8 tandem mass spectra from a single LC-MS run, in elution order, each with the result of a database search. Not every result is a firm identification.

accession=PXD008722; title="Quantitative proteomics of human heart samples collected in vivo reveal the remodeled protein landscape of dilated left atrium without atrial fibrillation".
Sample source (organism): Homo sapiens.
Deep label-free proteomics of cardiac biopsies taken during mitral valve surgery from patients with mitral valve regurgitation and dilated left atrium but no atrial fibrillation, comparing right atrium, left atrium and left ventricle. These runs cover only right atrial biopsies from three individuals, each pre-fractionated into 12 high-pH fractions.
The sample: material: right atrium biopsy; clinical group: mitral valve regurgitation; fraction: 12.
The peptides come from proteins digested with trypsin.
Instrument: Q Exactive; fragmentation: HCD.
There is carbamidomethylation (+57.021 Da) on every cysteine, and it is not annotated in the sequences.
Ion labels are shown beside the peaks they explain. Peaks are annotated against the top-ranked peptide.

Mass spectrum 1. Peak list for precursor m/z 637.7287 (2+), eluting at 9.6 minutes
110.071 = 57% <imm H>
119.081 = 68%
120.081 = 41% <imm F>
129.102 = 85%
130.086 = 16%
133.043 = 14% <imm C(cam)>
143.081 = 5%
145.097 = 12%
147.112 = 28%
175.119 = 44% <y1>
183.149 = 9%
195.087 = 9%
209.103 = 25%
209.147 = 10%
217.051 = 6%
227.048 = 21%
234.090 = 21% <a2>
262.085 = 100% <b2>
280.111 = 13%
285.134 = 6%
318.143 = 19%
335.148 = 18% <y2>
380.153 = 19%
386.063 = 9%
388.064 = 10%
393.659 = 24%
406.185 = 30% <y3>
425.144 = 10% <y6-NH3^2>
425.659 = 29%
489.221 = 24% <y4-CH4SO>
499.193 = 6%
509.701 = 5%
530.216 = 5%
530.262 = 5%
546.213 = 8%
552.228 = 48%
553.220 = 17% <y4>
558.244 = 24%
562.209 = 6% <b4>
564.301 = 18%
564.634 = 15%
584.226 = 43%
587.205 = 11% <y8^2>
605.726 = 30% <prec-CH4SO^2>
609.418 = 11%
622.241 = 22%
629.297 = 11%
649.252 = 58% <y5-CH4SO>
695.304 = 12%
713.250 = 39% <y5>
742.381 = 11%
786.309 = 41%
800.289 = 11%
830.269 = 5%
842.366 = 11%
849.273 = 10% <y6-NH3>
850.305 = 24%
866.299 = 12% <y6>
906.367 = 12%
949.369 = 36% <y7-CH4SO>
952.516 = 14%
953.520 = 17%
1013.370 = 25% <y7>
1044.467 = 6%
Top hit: TCFH[+15.9949]CM[+15.9949]ACR (low)

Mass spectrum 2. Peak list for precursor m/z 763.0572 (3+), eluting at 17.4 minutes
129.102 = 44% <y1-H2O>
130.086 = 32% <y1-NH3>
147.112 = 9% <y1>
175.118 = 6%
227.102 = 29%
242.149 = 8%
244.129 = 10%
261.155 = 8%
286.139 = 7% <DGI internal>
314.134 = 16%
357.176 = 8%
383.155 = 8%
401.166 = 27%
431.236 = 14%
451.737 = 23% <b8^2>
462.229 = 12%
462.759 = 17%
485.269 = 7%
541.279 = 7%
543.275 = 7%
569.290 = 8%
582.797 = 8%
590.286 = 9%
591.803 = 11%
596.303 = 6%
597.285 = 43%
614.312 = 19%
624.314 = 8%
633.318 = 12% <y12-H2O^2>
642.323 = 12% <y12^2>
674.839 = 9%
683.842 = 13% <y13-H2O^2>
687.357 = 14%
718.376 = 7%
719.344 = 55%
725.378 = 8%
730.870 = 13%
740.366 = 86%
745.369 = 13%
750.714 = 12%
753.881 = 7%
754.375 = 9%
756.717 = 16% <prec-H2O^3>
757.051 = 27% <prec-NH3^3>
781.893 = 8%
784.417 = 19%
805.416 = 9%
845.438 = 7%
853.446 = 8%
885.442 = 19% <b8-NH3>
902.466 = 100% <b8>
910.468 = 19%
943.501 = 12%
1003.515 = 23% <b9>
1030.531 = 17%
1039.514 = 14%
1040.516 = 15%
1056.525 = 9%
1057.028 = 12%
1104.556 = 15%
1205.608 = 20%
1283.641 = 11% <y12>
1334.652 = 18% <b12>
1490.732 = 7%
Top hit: APLRSFTETPAYFASKDGISK selected as M+1 (low)

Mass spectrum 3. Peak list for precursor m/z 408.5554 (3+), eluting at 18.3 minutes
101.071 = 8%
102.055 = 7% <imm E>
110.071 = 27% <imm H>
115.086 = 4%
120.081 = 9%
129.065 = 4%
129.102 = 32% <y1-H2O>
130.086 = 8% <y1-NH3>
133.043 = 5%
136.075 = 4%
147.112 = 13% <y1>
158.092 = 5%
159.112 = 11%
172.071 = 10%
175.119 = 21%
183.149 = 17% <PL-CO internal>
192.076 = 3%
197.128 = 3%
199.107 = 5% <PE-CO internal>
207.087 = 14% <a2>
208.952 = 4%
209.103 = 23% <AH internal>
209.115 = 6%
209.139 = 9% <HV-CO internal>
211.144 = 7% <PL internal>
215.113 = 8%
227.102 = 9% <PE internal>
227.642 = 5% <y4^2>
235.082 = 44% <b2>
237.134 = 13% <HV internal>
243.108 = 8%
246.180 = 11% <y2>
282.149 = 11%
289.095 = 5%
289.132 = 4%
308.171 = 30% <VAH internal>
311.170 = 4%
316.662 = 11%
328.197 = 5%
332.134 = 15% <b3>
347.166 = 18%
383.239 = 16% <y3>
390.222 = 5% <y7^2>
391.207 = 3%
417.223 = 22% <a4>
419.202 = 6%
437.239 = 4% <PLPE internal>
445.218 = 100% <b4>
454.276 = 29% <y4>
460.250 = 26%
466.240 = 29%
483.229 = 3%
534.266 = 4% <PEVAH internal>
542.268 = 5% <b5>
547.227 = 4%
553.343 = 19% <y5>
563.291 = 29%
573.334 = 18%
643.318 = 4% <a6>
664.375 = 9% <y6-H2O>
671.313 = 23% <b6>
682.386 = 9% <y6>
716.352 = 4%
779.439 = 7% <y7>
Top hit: D[-18.0106]HPLPEVAHVK (high)
Modified residues: dehydration on D1 | Formula: C56H86N16O15 | Theoretical neutral mass: 1222.6459 Da | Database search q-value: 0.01

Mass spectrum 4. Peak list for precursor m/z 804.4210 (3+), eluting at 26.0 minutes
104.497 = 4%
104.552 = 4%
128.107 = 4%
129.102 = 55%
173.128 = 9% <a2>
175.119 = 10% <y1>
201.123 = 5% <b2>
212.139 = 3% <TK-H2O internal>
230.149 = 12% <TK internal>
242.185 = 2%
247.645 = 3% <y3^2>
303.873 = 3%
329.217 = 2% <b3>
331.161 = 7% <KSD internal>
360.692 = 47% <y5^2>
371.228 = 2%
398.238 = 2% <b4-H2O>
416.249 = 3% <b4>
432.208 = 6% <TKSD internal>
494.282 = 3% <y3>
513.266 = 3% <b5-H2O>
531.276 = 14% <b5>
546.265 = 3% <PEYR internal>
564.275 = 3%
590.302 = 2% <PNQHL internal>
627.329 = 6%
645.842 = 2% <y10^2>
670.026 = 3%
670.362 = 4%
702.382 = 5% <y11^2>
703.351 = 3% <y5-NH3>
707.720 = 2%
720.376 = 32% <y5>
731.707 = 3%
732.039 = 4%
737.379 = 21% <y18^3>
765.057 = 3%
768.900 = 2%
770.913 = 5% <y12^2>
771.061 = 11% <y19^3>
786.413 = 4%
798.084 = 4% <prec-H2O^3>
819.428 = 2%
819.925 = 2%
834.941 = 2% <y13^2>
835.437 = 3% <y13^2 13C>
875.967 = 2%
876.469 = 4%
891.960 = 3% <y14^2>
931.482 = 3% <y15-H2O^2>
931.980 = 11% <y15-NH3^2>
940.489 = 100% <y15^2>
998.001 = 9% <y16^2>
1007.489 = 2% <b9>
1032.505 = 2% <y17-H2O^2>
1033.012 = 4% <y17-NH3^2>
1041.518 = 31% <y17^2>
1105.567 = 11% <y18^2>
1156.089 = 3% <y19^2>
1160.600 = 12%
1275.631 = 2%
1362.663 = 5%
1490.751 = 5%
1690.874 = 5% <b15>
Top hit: VTKSDPNQHLTIIQDPEYRR selected as M+1 (very high)
Modified residues: none | Formula: C104H168N32O34 | Theoretical neutral mass: 2409.2401 Da | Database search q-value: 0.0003

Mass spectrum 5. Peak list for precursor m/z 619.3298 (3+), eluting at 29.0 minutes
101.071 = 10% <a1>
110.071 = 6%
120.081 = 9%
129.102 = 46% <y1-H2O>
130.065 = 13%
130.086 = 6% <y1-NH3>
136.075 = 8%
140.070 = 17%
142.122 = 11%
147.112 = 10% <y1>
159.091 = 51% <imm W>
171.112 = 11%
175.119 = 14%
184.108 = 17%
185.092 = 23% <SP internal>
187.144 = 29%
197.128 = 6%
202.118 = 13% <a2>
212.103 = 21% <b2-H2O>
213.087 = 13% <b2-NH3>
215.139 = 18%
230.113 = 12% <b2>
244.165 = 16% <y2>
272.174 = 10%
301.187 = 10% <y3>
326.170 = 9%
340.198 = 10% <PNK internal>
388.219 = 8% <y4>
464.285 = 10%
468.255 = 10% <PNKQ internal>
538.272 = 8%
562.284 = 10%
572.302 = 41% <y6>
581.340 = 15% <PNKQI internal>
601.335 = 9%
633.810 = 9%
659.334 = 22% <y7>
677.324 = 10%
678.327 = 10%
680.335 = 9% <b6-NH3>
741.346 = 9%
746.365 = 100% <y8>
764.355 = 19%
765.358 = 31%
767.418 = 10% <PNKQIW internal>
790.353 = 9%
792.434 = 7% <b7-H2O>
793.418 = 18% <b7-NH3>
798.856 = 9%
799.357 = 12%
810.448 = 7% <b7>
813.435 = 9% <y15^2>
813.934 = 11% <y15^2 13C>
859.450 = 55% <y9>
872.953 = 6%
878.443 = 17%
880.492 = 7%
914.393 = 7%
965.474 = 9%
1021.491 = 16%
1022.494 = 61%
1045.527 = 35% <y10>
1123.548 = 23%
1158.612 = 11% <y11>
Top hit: QTPNKQIWLSSPSSGPK selected as M+1 (very high)
Modified residues: none | Formula: C82H131N23O26 | Theoretical neutral mass: 1853.9636 Da | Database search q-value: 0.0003

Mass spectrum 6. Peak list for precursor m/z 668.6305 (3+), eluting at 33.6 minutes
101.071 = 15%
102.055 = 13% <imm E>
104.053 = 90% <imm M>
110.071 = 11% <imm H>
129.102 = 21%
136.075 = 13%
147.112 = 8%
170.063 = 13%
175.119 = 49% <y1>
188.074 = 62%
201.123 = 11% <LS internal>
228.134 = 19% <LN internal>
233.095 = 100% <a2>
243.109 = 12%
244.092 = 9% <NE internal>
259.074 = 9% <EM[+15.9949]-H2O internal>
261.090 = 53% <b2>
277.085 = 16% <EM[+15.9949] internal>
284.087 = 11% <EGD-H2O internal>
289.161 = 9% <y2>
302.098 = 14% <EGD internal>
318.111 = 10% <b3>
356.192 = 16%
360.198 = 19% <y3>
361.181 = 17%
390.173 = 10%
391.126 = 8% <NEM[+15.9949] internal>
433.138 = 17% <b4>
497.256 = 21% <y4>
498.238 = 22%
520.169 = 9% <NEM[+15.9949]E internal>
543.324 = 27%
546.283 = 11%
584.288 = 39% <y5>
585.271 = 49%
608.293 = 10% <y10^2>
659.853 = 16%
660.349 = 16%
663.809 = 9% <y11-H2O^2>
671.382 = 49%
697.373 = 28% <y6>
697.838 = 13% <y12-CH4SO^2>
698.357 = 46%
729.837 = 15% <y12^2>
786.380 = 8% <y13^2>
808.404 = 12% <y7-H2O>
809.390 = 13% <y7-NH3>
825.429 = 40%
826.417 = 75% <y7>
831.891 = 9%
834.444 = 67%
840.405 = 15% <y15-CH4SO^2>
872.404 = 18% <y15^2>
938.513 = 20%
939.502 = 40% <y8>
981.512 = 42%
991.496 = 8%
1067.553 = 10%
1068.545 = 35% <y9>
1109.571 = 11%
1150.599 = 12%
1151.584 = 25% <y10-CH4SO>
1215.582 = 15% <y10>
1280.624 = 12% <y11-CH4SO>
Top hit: MEGDLNEM[+15.9949]EIQ[+0.9840]LSHANR (low); or MEGDLNEM[+15.9949]EIQLSHAN[+0.9840]R (very low)
These differ only in where the modification sits.

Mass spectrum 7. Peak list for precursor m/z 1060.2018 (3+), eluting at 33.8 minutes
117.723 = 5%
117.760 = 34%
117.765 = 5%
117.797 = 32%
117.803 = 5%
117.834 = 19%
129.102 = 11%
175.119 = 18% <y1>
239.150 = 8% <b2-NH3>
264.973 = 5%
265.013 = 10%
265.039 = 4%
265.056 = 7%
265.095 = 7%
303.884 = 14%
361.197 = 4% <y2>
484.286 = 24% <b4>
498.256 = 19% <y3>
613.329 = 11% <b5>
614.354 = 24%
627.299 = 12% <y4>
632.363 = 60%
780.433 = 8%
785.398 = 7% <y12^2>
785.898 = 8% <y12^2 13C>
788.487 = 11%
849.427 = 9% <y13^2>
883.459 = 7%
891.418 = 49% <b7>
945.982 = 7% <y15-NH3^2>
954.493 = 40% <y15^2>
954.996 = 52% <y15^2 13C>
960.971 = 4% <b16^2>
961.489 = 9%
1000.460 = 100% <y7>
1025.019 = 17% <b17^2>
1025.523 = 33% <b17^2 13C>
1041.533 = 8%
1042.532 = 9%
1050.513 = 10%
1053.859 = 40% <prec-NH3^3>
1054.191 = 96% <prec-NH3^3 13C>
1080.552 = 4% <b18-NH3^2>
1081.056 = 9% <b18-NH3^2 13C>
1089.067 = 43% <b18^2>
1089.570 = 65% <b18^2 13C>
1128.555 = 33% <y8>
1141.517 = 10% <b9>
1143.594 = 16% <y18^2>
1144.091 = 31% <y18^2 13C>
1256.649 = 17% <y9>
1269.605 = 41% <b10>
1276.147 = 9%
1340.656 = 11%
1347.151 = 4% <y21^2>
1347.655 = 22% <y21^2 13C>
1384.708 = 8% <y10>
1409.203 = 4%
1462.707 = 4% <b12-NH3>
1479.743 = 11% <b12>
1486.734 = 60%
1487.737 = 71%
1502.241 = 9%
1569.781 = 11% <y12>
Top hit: VRIDEYDYSKPIQGQQKKPFEEHWR selected as M+2 (very high)
Modified residues: none | Formula: C144H214N40O42 | Theoretical neutral mass: 3175.5839 Da | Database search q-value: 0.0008

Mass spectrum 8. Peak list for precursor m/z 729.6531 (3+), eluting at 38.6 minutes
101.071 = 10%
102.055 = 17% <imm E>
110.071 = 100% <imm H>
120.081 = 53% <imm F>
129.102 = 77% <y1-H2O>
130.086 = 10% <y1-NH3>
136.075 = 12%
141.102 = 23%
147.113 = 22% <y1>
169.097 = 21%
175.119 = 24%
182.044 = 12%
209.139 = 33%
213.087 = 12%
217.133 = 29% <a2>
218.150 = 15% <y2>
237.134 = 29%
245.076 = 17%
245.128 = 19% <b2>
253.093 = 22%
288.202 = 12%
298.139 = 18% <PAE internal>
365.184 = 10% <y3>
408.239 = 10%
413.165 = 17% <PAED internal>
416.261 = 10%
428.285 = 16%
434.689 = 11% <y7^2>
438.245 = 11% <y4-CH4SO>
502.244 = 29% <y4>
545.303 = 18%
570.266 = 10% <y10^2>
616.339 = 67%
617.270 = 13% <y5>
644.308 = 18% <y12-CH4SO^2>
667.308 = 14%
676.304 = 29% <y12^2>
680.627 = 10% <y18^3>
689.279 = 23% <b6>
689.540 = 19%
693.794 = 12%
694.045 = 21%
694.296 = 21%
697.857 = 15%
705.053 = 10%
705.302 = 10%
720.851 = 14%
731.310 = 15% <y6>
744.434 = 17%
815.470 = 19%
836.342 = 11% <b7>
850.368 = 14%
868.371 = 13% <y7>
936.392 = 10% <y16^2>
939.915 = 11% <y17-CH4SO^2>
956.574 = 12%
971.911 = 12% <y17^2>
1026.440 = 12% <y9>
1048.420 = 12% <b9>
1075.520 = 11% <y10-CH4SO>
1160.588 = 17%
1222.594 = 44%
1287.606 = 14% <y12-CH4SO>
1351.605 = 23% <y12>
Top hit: FPAEDEFPDLSAHNN[+0.9840]HM[+15.9949]AK (high); or FPAEDEFPDLSAHN[+0.9840]NHM[+15.9949]AK (very low)
These differ only in where the modification sits.
Modified residues: deamidation on N15 and oxidation on M17 | Formula: C95H135N25O33S | Theoretical neutral mass: 2185.9375 Da | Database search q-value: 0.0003